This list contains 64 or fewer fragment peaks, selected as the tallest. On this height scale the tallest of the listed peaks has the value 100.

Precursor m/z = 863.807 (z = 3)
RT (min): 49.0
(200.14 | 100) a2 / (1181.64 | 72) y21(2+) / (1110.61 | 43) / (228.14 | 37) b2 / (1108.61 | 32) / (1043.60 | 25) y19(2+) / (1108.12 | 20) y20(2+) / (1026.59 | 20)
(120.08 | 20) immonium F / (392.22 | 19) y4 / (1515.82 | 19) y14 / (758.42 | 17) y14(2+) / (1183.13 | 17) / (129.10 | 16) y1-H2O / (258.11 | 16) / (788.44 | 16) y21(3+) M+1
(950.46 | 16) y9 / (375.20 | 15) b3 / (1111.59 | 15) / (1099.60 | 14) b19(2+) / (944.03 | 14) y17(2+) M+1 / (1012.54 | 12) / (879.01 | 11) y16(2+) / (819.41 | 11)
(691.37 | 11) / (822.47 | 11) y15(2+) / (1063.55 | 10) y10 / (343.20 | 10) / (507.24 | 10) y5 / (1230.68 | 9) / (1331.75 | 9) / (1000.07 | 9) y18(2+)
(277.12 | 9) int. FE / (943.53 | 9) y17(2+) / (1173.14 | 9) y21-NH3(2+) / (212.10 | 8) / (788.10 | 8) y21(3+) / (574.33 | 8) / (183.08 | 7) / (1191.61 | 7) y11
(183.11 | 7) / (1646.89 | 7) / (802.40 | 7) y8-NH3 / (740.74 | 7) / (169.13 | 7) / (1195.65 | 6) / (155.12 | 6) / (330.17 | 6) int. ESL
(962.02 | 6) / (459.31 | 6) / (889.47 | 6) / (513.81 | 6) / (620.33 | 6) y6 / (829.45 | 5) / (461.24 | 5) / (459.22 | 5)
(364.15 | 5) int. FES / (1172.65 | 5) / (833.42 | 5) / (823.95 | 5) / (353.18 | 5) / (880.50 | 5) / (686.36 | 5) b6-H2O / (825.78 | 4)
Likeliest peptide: NIFESLELKPVKQLMQALDSGTK
Estimated probability: 99%
Formula: C115H193N29O36S
Explained intensity: 62%
Cleavages seen: 14 of 22
Protein match: Thiosulfate reductase / polysulfide reductase chain A (SAMN02745219_00144, A0A1M6AHT1)
Location: 169-191
Precursor neutral mass: 2588.399 Da
Probable co-eluting peptide: EAGLPVTYISEVTGFPEILDGRVK, 3+, precursor 864.13. Ions: b3 258.11, y4 459.31, y9 1026.59, y11 1230.68

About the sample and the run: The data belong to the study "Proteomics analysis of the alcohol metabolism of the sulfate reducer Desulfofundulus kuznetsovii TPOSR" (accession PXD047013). Sample: Desulfofundulus sp. TPOSR. Recorded for this sample: strain: TPOSR (DSM 110707); genome: GCF_011393055.1; material: cells; treatment: lactate (20 mM) as electron donor; time: mid-exponential phase. Enzyme used for proteolysis: trypsin. Spectra from Orbitrap Exploris 480, fragmentation method HCD.